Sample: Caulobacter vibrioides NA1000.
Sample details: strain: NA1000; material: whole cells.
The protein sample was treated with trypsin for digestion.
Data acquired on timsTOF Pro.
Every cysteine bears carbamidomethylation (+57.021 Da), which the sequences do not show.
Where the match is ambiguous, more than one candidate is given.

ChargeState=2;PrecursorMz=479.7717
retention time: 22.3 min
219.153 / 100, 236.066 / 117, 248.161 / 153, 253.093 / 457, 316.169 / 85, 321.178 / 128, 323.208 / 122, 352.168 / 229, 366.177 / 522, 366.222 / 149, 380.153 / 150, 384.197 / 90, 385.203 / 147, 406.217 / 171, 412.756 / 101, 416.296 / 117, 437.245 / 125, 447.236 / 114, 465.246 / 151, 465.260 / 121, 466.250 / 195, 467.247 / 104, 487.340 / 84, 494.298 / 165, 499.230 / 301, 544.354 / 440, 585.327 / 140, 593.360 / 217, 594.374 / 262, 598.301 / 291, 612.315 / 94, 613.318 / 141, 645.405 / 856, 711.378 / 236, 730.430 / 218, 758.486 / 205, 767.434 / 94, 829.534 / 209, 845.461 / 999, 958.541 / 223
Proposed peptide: IDHVFVTK (prob. 0.99)
PTMs: none
Elemental formula: C45H71N11O12
Theoretical neutral mass: 957.5284 Da
Precursor mass error: +0.5 ppm
Bond coverage: 6 of 7
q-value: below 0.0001
Taxon: Caulobacter vibrioides
Observed mass: 957.529 Da
Peak annotations:
219.153 / 100 (unassigned), 236.066 / 117 (unassigned), 248.161 / 153 (y_2), 253.093 / 457 (unassigned), 316.169 / 85 (unassigned), 321.178 / 128 (unassigned), 323.208 / 122 (unassigned), 352.168 / 229 (unassigned), 366.177 / 522 (b_3), 366.222 / 149 (unassigned), 380.153 / 150 (unassigned), 384.197 / 90 (unassigned), 385.203 / 147 (unassigned), 406.217 / 171 (unassigned), 412.756 / 101 (unassigned), 416.296 / 117 (unassigned), 437.245 / 125 (unassigned), 447.236 / 114 (b_4-H2O), 465.246 / 151 (b_4), 465.260 / 121 (unassigned), 466.250 / 195 (unassigned), 467.247 / 104 (unassigned), 487.340 / 84 (unassigned), 494.298 / 165 (y_4), 499.230 / 301 (internal DHVF), 544.354 / 440 (unassigned), 585.327 / 140 (unassigned), 593.360 / 217 (y_5), 594.374 / 262 (unassigned), 598.301 / 291 (unassigned), 612.315 / 94 (b_5), 613.318 / 141 (unassigned), 645.405 / 856 (unassigned), 711.378 / 236 (b_6), 730.430 / 218 (y_6), 758.486 / 205 (unassigned), 767.434 / 94 (unassigned), 829.534 / 209 (unassigned), 845.461 / 999 (y_7), 958.541 / 223 (precursor)